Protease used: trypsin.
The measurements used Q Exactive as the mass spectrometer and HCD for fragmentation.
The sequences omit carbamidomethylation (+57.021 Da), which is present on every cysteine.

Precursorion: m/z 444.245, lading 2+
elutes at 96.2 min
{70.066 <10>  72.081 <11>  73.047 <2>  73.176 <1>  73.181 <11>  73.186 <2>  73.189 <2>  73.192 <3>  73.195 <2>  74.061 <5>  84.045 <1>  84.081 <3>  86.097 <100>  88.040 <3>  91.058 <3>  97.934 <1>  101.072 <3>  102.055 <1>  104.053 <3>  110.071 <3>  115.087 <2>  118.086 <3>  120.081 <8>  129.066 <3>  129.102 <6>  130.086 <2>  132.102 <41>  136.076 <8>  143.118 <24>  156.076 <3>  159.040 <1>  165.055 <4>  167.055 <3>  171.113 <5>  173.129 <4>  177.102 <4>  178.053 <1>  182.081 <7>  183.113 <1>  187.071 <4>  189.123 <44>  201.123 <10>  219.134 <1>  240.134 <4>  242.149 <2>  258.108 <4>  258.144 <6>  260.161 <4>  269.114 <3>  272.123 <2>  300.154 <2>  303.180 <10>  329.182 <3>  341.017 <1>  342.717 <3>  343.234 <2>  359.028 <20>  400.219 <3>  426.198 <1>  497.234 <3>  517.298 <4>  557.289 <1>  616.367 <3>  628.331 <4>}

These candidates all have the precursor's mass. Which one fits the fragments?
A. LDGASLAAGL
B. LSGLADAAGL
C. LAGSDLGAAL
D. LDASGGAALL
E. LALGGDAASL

The peptide is LSGLADAAGL (B). Matches among the b and y ions: 5 for A, 7 for B, 4 for C, 2 for D and 2 for E.

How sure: high
Peak labels: L/I immonium = 86.097, D immonium = 88.040, AG-CO internal = 101.072, AG internal = 129.066, y1+ = 132.102, y2-H2O+ = 171.113, a2+ = 173.129, b2-H2O+ = 183.113, AD internal = 187.071, y2+ = 189.123, b2+ = 201.123, b3-H2O+ = 240.134, y3-H2O+ = 242.149, ADA internal = 258.108, b3+ = 258.144, y3+ = 260.161, LAD internal = 300.154, SGLA internal = 329.182, b6+ = 557.289, b7+ = 628.331